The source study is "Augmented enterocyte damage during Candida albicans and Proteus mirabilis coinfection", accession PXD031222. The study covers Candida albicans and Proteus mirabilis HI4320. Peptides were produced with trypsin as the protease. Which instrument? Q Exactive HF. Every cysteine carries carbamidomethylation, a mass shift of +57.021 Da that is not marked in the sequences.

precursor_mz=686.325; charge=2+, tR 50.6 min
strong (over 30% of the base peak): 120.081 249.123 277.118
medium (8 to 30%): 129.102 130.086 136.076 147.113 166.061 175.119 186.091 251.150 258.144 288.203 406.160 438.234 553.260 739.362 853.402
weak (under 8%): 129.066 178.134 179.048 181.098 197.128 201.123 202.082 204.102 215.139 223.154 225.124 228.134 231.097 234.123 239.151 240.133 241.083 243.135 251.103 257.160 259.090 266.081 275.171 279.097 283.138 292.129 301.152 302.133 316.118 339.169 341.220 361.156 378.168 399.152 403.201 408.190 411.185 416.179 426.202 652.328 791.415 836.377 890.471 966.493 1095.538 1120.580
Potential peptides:
- FEELNSVDYQK: 99%
Calculated mass: 1370.6354 Da | From protein: Energy-dependent translational throttle protein EttA (ettA, B4EY48) | Taxon: Proteus mirabilis | Observed mass: 1370.635 Da | Residues whose order the peaks leave open: F1-E2
Matched peaks: 147.113 (y1 +K), 275.171 (y2 +Q), 438.234 (y3 +Y), 553.260 (y4 +D), 652.328 (y5 +V), 739.362 (y6 +S), 853.402 (y7 +N), 966.493 (y8 +L), 1095.538 (y9 +E), 277.118 (b2 +FE), 406.160 (b3 +E), 129.102 (y1-18), 130.086 (y1-17), 257.160 (y2-18), 258.144 (y2-17), 836.377 (y7-17), 249.123 (a2), 378.168 (a3), 202.082 (internal NS), 215.139 (internal EL-28), 225.124 (internal EL-18), 228.134 (internal LN), 231.097 (internal EE-28), 241.083 (internal EE-18), 243.135 (internal EL), 251.103 (internal DY-28), 259.090 (internal EE), 279.097 (internal DY), 283.138 (internal NSV-18), 292.129 (internal YQ), 301.152 (internal NSV), 302.133 (internal SVD), 416.179 (internal NSVD), 120.081 (immonium F), 136.076 (immonium Y)